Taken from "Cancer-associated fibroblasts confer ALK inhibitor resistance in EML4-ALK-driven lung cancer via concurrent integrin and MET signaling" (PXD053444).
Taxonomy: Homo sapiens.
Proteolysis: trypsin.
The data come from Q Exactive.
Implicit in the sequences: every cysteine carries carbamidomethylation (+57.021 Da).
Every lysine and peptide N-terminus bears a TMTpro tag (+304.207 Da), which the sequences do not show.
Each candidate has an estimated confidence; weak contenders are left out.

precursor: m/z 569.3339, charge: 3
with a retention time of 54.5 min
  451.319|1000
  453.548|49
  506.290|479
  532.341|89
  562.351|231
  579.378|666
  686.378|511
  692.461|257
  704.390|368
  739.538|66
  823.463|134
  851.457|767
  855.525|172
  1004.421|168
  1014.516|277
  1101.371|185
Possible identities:
1. SNPTFYLQK (confidence 0.90)
Theoretical neutral mass: 1704.9696 Da
Mass error: +6.0 ppm
Share of listed intensity explained: 90%
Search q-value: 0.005
Protein's organism: Homo sapiens
Precursor neutral mass: 1704.980 Da
Residues the ladder does not order: S1-N2, P3-T4
Interpreted peaks:
451.319  y(1)
506.290  b(2)
562.351  y(2)-17
579.378  y(2)
686.378  b(4)-18
692.461  y(3)
704.390  b(4)
823.463  a(5)
851.457  b(5)
855.525  y(4)
1014.516  b(6)